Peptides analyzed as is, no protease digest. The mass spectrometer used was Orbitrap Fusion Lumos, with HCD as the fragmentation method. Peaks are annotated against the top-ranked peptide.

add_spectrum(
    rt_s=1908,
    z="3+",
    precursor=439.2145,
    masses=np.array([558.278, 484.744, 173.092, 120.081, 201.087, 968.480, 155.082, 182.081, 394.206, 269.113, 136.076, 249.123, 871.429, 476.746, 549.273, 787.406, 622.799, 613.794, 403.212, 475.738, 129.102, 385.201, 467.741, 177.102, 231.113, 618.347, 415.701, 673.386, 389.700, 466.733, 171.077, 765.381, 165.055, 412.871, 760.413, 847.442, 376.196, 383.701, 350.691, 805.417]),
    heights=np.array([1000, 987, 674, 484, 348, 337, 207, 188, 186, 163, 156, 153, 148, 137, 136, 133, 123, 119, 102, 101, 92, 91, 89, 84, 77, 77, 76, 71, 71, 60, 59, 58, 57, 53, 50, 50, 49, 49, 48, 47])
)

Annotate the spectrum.
120.081 immonium F | 136.076 immonium Y | 173.092 a2 | 182.081 y1 | 201.087 b2 | 269.113 y2 | 475.738 y9-H2O^2+ | 484.744 y9^2+ | 549.273 y10-H2O^2+ | 558.278 y10^2+ | 613.794 y11-H2O^2+ | 622.799 y11^2+ | 871.429 y8 | 968.480 y9

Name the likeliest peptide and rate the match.
AEFPSRGKSSSY
Match confidence: 99%